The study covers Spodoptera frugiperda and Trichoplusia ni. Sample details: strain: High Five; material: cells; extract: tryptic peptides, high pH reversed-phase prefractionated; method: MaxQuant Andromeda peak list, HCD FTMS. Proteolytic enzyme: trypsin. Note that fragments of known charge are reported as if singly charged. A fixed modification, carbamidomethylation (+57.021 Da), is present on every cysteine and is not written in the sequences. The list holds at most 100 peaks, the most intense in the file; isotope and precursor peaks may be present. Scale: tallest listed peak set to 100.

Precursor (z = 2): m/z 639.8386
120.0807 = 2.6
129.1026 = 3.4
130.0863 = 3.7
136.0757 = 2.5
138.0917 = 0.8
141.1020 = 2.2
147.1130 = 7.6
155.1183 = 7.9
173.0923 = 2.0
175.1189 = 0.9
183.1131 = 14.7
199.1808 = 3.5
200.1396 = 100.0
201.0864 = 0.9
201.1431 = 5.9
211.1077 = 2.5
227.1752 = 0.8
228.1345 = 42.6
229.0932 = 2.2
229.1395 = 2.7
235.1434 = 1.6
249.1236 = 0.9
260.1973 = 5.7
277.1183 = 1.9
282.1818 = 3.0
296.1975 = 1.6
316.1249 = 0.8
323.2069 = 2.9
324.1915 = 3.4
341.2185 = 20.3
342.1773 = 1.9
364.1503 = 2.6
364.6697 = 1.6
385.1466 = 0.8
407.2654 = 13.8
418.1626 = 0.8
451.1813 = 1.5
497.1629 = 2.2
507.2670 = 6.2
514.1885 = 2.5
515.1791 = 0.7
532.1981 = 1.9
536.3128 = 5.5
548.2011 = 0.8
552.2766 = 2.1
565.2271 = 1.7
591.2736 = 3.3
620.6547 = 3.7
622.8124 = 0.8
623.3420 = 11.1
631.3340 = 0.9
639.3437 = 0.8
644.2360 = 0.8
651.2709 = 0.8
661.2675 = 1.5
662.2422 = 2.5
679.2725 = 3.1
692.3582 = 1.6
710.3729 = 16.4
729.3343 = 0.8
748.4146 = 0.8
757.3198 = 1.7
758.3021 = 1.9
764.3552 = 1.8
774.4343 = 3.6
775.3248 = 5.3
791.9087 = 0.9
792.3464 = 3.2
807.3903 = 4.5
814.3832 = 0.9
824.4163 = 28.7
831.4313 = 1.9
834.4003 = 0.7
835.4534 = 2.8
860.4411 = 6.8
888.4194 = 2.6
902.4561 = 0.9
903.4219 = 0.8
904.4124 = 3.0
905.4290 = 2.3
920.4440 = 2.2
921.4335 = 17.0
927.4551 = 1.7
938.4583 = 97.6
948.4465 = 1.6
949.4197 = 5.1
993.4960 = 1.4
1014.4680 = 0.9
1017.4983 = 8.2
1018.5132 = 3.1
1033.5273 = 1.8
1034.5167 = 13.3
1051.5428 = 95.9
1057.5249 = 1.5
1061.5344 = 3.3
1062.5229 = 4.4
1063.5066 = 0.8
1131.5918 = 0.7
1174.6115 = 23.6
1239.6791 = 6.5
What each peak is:
y1: 147.11
y2: 260.20
y3: 407.27
y4: 536.31
y5: 623.34
y6: 710.37
y7: 824.42
y8: 938.46
y9: 1051.54
b2: 228.13
b3: 341.22
y1-H2O: 129.10
y1-NH3: 130.09
y6-H2O: 692.36
y7-NH3: 807.39
y8-H2O: 920.44
y8-NH3: 921.43
y9-H2O: 1033.53
y9-NH3: 1034.52
b2-NH3: 211.11
b3-H2O: 323.21
b3-NH3: 324.19
b5-NH3: 552.28
a2: 200.14
int(LL-CO): 199.18
int(LL): 227.18
int(NN): 229.09
int(EF-CO): 249.12
int(EF): 277.12
int(NNS): 316.12
int(LNN): 342.18
int(SEF): 364.15
int(SSEF): 451.18
Imm-F: 120.08
a2 isotope: 201.14
b2 isotope: 229.14
First choice: NLLNNSSEFLK
Probability: 0.99
Mods: none
Chemical formula: C56H91N15O19
Monoisotopic mass: 1277.6616 Da
Error: +0.8 ppm
Bonds covered: 9 of 10
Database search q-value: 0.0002
Observed mass: 1277.663 Da